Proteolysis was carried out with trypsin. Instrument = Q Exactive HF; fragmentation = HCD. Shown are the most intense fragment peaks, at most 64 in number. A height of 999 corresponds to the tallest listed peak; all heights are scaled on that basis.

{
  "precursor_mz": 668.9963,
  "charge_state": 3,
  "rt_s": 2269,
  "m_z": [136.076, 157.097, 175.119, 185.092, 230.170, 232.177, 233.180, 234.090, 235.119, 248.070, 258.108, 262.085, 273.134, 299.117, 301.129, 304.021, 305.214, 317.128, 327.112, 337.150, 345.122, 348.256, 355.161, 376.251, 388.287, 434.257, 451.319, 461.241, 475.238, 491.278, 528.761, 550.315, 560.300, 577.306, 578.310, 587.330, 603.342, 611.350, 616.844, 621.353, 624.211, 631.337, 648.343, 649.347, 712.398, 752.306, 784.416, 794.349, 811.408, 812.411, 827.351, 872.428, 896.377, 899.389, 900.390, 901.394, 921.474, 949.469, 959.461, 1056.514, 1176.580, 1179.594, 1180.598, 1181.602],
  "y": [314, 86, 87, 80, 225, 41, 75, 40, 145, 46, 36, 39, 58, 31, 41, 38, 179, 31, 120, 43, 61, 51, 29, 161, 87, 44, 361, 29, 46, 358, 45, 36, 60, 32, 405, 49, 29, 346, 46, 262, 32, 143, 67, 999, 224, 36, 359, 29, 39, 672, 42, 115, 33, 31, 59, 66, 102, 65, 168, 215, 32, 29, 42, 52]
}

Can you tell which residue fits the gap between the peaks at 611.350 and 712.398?
Between the peaks lies a gap of 101.048, matching threonine (T), for which the residue mass is 101.048.

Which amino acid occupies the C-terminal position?
Lysine (K)

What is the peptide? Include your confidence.
[+304.2071]-ADSAYHPSC[+57.0215]TC[+57.0215]K[+304.2071] (99%)

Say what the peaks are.
649.347 -> b4; 812.411 -> b5; 578.310 -> b3; 451.319 -> y1; 784.416 -> a5; 491.278 -> b2; 611.350 -> y2; 136.076 -> Y immonium; 621.353 -> a4; 712.398 -> y3; 1056.514 -> y6; 305.214 -> whole tag; 959.461 -> y5; 376.251 -> b1; 235.119 -> int. HP; 631.337 -> b4-H2O; 327.112 -> int. PSC[+57.0215]-H2O; 872.428 -> y4; 921.474 -> a6; 157.097 -> int. PS-CO; 185.092 -> int. PS; 949.469 -> b6; 345.122 -> int. PSC[+57.0215]; 560.300 -> b3-H2O; 273.134 -> int. YH-CO; 348.256 -> a1; 475.238 -> b6++; 248.070 -> int. SC[+57.0215]; 528.761 -> y6++; 301.129 -> int. YH; 234.090 -> int. C[+57.0215]T-CO; 262.085 -> int. C[+57.0215]T; 550.315 -> a3

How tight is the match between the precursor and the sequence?
Since the calculated m/z is 668.9970, the error works out to -1.0 ppm.

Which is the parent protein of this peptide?
Choline dehydrogenase, mitochondrial (Chdh, Q6UPE0), residues 511 to 522; it is shared, with other genes numbering 1.

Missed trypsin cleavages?
None present.